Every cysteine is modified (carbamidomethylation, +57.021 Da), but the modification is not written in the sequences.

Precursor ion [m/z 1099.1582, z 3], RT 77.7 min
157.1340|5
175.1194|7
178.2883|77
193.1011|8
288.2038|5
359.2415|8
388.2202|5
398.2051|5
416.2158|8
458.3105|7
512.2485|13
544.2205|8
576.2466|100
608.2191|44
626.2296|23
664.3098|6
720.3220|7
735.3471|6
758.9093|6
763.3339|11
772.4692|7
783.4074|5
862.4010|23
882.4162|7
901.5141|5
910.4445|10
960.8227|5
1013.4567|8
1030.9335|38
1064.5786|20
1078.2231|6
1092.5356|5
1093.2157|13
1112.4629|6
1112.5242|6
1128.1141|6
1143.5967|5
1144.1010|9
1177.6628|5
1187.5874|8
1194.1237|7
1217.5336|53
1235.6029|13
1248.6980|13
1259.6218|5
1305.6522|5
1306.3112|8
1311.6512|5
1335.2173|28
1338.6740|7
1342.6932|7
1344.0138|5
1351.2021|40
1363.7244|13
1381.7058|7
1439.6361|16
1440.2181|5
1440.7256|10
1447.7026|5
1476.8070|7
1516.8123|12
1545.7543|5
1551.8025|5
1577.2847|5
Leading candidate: VGCMLAMVPLYPYSCNPDDVMFAQE[+14.0157]SMR
Estimated confidence: 35%
Alternatives: none of these 65%
Peak identities: 175.1194 y1 | 664.3098 y5 | 720.3220 y12 2+ | 735.3471 y6 | 763.3339 b7 | 862.4010 b8 | 882.4162 y7 | 1013.4567 y8 | 1030.9335 y17 2+ | 1112.4629 y18 2+ | 1112.5242 y9 | 1217.5336 y20 2+ | 1235.6029 b11 | 1439.6361 y12

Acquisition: Organism of origin: Escherichia coli. The study examines how the 30S ribosomal subunit is recruited to mRNAs by ribosomal protein bS1 and RNA polymerase, combining cryo-EM, single-molecule fluorescence and whole-cell cross-linking mass spectrometry. These runs are peptide size-exclusion fractions of one cross-linked E. coli sample enriched by RNA polymerase (RpoB) pull-down, each injected once or twice. Cleaved with trypsin. Spectra were recorded on Orbitrap Fusion Lumos using HCD fragmentation.